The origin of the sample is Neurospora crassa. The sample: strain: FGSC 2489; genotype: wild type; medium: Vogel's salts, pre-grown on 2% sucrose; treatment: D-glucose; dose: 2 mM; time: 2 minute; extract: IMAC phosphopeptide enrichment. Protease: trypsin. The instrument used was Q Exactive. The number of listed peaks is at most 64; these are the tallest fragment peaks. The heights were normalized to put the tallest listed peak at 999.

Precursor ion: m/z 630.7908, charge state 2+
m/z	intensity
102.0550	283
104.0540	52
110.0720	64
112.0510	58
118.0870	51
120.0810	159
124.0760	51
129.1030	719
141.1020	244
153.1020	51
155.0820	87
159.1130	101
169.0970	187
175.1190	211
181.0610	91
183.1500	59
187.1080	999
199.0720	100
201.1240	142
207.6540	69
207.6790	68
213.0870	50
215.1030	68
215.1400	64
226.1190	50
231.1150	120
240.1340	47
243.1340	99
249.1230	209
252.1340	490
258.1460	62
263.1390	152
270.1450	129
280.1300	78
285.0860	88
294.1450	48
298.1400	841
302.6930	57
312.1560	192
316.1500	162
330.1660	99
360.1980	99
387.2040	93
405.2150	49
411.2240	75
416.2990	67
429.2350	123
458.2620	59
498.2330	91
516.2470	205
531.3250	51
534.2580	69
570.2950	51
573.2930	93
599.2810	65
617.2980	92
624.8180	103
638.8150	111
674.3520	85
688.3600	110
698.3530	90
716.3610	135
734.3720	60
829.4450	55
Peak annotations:
ion	m/z
y1	118.09
y2	285.09
b3	405.22
b4	534.26
b6	734.37
y2-H3PO4	187.11
y3-H3PO4	316.15
y4-H3PO4	429.24
b3-H2O	387.20
b4-H2O	516.25
b5-H2O	617.30
b6-H2O	716.36
b7-H2O	829.45
a1	102.06
a2	249.12
ETV-H2O internal	312.16
ETV internal	330.17
KETV internal	458.26
F immonium	120.08
ID: EFKETVLES[Phospho]V [98%]
Modifications: phosphorylation on S9
Elemental formula: C53H86N11O22P
Monoisotopic mass: 1259.5687 Da
Precursor mass error: -1.3 ppm
Share of listed intensity explained: 35%
Bonds covered: 5 of 9
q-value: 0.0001
Protein: Small ribosomal subunit protein eS1 (rps1, Q871N9)
Taxon: Neurospora crassa
Neutral mass: 1259.567 Da